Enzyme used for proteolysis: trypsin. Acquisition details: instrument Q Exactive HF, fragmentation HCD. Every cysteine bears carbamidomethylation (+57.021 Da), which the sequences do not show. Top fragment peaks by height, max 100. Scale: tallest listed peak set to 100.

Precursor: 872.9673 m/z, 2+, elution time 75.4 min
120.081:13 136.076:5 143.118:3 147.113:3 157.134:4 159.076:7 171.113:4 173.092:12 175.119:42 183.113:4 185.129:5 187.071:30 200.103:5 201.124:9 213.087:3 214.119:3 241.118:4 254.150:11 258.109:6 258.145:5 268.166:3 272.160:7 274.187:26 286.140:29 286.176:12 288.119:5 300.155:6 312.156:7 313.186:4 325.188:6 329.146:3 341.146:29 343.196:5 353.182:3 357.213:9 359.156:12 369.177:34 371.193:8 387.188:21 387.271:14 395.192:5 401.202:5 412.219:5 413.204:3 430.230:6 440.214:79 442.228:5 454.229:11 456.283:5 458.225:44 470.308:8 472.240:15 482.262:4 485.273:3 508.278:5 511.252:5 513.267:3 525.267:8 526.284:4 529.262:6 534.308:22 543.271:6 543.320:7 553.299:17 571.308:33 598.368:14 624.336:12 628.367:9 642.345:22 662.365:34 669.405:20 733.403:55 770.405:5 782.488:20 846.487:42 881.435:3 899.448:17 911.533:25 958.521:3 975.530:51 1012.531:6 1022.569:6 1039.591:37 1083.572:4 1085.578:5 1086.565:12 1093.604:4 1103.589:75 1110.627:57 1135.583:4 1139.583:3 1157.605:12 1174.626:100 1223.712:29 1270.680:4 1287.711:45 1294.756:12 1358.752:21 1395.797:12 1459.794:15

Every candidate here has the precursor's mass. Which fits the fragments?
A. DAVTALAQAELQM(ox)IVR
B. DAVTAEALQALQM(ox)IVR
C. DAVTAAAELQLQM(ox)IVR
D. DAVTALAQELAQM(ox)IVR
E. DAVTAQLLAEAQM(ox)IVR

Option: D; peptide: DAVTALAQELAQM(ox)IVR.

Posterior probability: 0.99
Matched peaks:
mz,ion
175.119,y1
274.187,y2
387.271,y3
534.308,y4
662.365,y5
733.403,y6
846.487,y7
975.530,y8
1103.589,y9
1174.626,y10
1287.711,y11
1358.752,y12
1459.794,y13
187.071,b2
286.140,b3
387.188,b4
458.225,b5
571.308,b6
642.345,b7
770.405,b8
899.448,b9
1012.531,b10
1083.572,b11
470.308,y4-CH4SO
598.368,y5-CH4SO
669.405,y6-CH4SO
782.488,y7-CH4SO
911.533,y8-CH4SO
1039.591,y9-CH4SO
1085.578,y9-H2O
1086.565,y9-NH3
1110.627,y10-CH4SO
1157.605,y10-NH3
1223.712,y11-CH4SO
1270.680,y11-NH3
1294.756,y12-CH4SO
1395.797,y13-CH4SO
369.177,b4-H2O
440.214,b5-H2O
553.299,b6-H2O
624.336,b7-H2O
881.435,b9-H2O
159.076,a2
258.145,a3
430.230,a5
143.118,internal AV-CO
157.134,internal AL-CO
171.113,internal AV
173.092,internal TA
183.113,internal VT-H2O
185.129,internal AL
200.103,internal AQ
201.124,internal VT
254.150,internal AVT-H2O
258.109,internal QE
268.166,internal TAL-H2O
272.160,internal AVT
286.176,internal TAL
313.186,internal LAQ
329.146,internal AQE
343.196,internal AVTA
353.182,internal QEL-H2O
357.213,internal TALA
371.193,internal QEL
442.228,internal LAQE